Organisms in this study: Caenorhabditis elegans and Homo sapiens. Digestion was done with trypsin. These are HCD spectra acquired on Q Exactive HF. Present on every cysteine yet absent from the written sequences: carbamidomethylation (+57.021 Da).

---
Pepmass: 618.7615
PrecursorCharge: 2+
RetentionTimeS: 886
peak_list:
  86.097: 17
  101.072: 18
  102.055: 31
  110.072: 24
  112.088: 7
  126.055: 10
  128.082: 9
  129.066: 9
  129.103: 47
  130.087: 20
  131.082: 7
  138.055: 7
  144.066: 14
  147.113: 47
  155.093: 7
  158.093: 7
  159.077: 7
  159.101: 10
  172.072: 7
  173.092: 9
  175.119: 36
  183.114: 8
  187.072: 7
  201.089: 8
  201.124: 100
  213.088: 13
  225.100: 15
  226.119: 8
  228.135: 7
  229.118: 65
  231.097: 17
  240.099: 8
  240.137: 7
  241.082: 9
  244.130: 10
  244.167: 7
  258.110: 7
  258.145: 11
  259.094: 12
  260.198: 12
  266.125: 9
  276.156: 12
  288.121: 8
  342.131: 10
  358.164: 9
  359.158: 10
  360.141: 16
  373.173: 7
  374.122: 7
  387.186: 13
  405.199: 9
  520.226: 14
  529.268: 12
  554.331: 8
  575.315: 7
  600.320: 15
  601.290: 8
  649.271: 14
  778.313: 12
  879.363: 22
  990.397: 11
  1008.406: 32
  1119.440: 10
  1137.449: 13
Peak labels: E immonium at 102.055 | y1-H2O at 129.103 | y1-NH3 at 130.087 | y1 at 147.113 | a2 at 201.124 | ET-H2O internal at 213.088 | b2 at 229.118 | ET internal at 231.097 | EE-H2O internal at 241.082 | y2-H2O at 258.145 | EE internal at 259.094 | y2 at 276.156 | EET-H2O internal at 342.131 | b3 at 358.164 | EET internal at 360.141 | EED internal at 374.122 | y3-H2O at 387.186 | y3 at 405.199 | y4 at 520.226 | y5 at 649.271 | y6 at 778.313 | y7 at 879.363 | y8-H2O at 990.397 | y8 at 1008.406 | y9-H2O at 1119.440 | y9 at 1137.449
Likeliest peptide: VEETEEDEEK [firm]
Chemical formula: C49H77N11O26; Calculated mass: 1235.5041 Da; Backbone bonds with an ion: 9 of 9; From protein: 17S U2 SnRNP complex component HTATSF1 (cus-2, Q9BL57); Taxon: Caenorhabditis elegans; Precursor neutral mass: 1235.508 Da; Order not fixed by the main ion series: none